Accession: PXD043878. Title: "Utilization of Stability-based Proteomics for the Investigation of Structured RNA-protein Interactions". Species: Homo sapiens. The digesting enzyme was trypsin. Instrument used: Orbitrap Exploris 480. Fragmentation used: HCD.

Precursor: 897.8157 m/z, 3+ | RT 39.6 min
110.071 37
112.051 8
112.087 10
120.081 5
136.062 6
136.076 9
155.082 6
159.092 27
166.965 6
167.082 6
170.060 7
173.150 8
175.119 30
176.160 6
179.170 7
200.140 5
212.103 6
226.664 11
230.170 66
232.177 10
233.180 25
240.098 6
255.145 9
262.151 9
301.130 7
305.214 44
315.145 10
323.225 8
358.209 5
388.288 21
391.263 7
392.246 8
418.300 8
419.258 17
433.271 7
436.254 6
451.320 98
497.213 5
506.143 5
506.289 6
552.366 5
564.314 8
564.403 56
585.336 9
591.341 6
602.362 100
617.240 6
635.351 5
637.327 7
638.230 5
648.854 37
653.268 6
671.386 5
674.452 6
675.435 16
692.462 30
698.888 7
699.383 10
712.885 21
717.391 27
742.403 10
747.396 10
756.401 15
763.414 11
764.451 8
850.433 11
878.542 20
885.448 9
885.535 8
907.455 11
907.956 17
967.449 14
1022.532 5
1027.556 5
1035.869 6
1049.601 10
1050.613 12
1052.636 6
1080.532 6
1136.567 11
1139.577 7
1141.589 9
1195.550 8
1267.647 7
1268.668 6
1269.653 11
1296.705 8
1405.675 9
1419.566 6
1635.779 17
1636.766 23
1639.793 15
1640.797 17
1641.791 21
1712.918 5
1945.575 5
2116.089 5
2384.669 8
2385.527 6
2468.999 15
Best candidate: (tmtpro)-NK(tmtpro)SNEDQSMGNWQIK(tmtpro) (prob. 0.99)
Chemical formula: C97[13C]21H190N26[15N]6O36S | Calculated monoisotopic mass: 2690.4268 Da | Mass error: -0.6 ppm | Explained intensity: 39% | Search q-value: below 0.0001 | Neutral mass: 2690.425 Da
Ions assigned:
ion	m/z
Imm-W	159.092
whole tag	305.214
a(1)	391.263
b(1)	419.258
y(1)	451.320
y(2)	564.403
b(5)^2	591.341
b(6)^2	648.854
y(3)-H2O	674.452
y(3)-NH3	675.435
y(3)	692.462
b(7)^2	712.885
b(8)-H2O^2	747.396
b(8)^2	756.401
b(10)^2	850.433
y(4)	878.542
b(11)^2	907.455
b(11)^2 13C	907.956
y(6)	1049.601
y(6) 13C	1050.613
b(4)	1052.636
b(6)	1296.705
y(11)	1639.793
y(11) 13C	1640.797
y(11) 13C2	1641.791